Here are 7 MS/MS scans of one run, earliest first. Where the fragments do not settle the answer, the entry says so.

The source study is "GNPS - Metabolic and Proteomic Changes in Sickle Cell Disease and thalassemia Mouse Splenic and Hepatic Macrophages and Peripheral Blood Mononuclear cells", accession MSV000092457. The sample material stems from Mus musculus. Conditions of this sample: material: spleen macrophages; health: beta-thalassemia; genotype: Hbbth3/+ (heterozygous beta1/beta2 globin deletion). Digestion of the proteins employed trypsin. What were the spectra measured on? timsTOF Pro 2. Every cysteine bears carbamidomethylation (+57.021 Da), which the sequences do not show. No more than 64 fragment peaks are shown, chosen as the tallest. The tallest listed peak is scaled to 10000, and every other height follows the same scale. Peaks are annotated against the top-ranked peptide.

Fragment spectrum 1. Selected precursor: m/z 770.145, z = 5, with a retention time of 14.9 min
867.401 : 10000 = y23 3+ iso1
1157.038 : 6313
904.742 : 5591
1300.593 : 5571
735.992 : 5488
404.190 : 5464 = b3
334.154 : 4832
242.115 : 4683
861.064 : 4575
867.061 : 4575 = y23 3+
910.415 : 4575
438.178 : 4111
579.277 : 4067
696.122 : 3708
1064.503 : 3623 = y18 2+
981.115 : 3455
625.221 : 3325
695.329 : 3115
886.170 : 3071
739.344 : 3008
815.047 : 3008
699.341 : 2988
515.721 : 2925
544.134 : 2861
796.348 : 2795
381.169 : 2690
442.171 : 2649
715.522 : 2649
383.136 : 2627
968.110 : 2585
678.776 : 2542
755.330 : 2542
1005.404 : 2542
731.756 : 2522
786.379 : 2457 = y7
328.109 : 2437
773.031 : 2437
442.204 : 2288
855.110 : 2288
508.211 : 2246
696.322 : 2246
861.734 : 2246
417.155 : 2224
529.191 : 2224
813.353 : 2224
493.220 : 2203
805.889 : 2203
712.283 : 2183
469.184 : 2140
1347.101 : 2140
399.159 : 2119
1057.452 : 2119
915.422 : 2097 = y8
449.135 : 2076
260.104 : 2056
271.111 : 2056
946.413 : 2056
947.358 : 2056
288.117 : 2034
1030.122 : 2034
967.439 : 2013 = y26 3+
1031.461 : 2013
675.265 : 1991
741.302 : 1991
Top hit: QQFWGNEGTAEGTEPSQSERPEEKQTEESSHQAK
Estimated confidence: 0.60
Not ruled out: none close

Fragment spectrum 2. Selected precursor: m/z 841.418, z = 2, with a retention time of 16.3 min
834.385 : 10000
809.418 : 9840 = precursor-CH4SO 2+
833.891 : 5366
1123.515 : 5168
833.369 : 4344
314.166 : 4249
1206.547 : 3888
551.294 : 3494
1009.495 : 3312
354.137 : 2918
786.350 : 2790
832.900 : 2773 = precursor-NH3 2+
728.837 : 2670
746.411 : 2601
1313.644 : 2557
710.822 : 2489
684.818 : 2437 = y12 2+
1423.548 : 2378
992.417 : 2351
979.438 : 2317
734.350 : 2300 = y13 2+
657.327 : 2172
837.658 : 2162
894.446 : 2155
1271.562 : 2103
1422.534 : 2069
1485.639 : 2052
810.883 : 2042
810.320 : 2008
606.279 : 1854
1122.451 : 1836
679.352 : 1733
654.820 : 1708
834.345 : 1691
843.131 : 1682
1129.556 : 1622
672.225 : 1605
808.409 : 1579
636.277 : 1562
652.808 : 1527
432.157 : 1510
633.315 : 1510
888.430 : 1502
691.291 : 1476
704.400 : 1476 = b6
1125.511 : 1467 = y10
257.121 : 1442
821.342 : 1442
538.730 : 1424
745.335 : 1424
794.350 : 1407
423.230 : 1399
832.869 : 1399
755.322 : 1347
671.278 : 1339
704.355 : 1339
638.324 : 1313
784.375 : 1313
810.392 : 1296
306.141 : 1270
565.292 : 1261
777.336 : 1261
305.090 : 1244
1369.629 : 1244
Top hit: TLVDKFNQGM[Oxidation]ANTAR
Estimated confidence: 0.90
Not ruled out: none close
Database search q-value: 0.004
Apparently also in the isolation window: VVDVM[Oxidation]DNSQQQTFR [z=2] - y4 551.294, y5 679.352, y7 894.446, y9 1123.515

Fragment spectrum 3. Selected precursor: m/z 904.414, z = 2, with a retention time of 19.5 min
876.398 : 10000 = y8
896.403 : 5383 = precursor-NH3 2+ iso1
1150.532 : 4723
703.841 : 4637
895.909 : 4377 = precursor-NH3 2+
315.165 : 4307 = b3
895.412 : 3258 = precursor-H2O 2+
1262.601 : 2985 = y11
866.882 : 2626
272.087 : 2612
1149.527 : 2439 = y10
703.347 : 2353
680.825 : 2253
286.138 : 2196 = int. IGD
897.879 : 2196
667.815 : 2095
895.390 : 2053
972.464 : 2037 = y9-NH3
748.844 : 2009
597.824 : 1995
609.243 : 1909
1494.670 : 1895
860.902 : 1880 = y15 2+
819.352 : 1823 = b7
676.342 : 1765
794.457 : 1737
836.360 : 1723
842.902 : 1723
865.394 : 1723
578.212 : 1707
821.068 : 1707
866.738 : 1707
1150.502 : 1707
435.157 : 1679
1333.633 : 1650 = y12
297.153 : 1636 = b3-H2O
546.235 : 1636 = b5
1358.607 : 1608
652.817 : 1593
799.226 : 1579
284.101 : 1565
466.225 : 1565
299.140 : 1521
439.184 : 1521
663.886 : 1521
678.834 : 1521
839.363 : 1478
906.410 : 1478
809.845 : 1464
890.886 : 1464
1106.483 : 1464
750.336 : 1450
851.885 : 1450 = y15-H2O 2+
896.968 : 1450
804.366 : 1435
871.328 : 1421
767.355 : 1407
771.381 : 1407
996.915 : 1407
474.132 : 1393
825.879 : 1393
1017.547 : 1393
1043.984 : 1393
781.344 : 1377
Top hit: SNLCALCIGDEKGENK
Estimated confidence: 0.90
Not ruled out: none close
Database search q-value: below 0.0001

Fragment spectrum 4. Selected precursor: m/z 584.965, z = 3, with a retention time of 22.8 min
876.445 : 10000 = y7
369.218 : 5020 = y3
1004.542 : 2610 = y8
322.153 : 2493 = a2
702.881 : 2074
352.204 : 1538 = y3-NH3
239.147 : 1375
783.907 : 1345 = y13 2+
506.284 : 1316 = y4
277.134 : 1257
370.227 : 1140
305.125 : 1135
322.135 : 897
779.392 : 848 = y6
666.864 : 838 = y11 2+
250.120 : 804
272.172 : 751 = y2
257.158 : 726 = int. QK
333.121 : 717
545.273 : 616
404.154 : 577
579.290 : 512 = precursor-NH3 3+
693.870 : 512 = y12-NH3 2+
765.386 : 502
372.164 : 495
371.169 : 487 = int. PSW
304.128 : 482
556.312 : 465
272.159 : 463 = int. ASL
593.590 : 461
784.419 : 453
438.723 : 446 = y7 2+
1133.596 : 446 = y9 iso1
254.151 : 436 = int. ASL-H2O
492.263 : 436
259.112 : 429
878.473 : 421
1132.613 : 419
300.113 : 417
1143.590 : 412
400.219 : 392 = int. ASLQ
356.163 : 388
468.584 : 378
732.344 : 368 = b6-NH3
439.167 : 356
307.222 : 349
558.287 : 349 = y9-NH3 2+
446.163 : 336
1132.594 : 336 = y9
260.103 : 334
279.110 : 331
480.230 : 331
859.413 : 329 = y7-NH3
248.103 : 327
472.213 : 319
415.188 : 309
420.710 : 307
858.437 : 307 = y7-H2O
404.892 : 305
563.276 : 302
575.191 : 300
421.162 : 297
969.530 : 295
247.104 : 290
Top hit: WYASLQKPSWHPPR
Estimated confidence: 0.99
Not ruled out: none close
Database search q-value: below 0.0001

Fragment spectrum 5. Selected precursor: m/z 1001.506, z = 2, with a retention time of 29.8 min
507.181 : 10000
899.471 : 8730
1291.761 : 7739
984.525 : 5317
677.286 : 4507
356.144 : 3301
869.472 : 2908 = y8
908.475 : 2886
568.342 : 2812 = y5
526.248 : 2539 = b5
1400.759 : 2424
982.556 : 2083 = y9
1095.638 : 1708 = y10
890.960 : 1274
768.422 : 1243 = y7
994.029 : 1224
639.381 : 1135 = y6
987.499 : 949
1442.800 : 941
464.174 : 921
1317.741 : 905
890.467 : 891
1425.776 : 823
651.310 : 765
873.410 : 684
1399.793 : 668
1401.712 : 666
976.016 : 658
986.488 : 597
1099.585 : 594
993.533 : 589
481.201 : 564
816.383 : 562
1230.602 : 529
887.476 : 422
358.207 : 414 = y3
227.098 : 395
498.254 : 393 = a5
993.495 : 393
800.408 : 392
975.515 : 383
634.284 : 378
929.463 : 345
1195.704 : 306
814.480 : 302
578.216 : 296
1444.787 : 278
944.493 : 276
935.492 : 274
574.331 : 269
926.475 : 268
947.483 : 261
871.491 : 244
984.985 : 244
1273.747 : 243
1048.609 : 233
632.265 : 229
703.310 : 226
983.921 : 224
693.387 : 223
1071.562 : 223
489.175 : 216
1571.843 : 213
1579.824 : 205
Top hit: VAPEEHPM[Oxidation]LLTEAPLNPK
Estimated confidence: 0.90
Not ruled out: none close
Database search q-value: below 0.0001

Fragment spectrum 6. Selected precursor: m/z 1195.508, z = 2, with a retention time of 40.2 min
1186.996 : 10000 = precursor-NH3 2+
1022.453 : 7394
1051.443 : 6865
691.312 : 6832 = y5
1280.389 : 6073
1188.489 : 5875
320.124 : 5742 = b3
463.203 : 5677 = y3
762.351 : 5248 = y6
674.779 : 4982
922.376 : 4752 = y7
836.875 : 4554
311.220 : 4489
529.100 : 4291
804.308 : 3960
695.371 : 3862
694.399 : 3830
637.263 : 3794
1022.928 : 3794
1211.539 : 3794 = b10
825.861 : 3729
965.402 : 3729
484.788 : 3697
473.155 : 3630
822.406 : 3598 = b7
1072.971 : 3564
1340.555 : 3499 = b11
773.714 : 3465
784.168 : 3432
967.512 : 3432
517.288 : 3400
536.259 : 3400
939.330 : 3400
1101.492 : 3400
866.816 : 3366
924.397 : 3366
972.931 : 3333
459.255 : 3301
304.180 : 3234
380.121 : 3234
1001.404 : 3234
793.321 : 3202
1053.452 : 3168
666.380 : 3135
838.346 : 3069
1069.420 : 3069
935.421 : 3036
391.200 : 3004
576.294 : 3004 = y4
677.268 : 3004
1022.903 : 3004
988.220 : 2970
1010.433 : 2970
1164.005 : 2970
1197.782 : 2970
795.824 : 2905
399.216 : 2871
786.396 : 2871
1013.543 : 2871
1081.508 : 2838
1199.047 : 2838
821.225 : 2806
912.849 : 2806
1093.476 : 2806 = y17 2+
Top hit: FGDLLFEEEMEQCADLCQR
Estimated confidence: 0.99
Not ruled out: none close
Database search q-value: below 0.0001

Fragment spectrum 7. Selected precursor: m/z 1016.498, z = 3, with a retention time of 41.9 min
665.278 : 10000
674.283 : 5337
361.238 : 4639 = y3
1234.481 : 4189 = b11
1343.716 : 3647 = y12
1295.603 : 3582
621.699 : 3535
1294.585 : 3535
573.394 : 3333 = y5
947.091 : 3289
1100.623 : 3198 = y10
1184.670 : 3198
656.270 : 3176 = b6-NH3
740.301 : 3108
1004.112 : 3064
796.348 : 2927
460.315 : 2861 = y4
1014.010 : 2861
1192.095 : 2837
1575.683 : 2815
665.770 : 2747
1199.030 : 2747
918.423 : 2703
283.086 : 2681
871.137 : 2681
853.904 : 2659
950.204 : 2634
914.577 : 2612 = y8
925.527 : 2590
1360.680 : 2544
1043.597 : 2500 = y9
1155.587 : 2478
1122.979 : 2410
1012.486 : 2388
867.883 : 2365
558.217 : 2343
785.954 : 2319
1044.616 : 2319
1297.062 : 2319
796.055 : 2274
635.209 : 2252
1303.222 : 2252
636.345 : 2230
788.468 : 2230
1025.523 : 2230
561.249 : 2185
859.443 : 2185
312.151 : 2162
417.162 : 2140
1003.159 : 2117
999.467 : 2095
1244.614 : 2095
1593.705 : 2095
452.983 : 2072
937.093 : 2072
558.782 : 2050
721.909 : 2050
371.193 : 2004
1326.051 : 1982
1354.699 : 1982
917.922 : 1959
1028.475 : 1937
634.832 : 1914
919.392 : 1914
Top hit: ICNVGEGCQDTLMLIENGEQVNLVLTK
Estimated confidence: 0.90
Not ruled out: none close
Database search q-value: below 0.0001